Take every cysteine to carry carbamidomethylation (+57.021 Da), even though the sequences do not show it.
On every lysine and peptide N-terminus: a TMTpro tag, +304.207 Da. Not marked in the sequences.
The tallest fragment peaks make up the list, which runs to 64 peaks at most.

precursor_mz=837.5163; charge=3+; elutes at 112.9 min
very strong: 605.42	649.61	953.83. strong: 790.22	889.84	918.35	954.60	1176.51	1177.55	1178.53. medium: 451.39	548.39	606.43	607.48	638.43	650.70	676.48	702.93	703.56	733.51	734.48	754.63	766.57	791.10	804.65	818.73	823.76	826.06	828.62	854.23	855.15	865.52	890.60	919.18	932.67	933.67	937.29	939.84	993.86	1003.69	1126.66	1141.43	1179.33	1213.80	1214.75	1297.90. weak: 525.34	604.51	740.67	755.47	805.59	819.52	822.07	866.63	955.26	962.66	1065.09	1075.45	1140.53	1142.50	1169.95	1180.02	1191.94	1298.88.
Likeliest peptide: GYLGAVKPLAGAAGAPGK
Confidence: confident
Not ruled out: none in contention
Modifications: only the fixed ones; Mass error: +2.7 ppm; Intensity explained: 65%; Bonds covered: 14 of 17; Protein: E3 SUMO-protein ligase CBX4 (CBX4, O00257); Species: Homo sapiens
Peak identities: 451.39 [y(1)] | 605.42 [y(3)] | 676.48 [y(4)] | 733.51 [y(5)] | 804.65 [y(6)] | 932.67 [y(8)] | 1003.69 [y(9)] | 1213.80 [y(11)] | 823.76 [y(12)²⁺] | 937.29 [y(15)²⁺] | 1075.45 [y(17)²⁺] | 525.34 [b(2)] | 638.43 [b(3)] | 766.57 [b(5)] | 865.52 [b(6)] | 1297.90 [b(7)] | 649.61 [b(7)²⁺] | 754.63 [b(9)²⁺] | 790.22 [b(10)²⁺] | 818.73 [b(11)²⁺] | 854.23 [b(12)²⁺] | 889.84 [b(13)²⁺] | 918.35 [b(14)²⁺] | 953.83 [b(15)²⁺] | 606.43 [y(3) 13C] | 734.48 [y(5) 13C] | 805.59 [y(6) 13C] | 866.63 [b(6) 13C] | 933.67 [y(8) 13C] | 1214.75 [y(11) 13C] | 1298.88 [b(7) 13C]

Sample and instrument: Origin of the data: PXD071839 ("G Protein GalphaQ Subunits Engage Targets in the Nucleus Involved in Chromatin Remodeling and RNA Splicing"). Taxonomy: Homo sapiens. Cleaved with trypsin. The mass spectrometer used was Orbitrap Fusion, with CID as the fragmentation method. Fragment masses are of low resolution, good to about 0.5 m/z.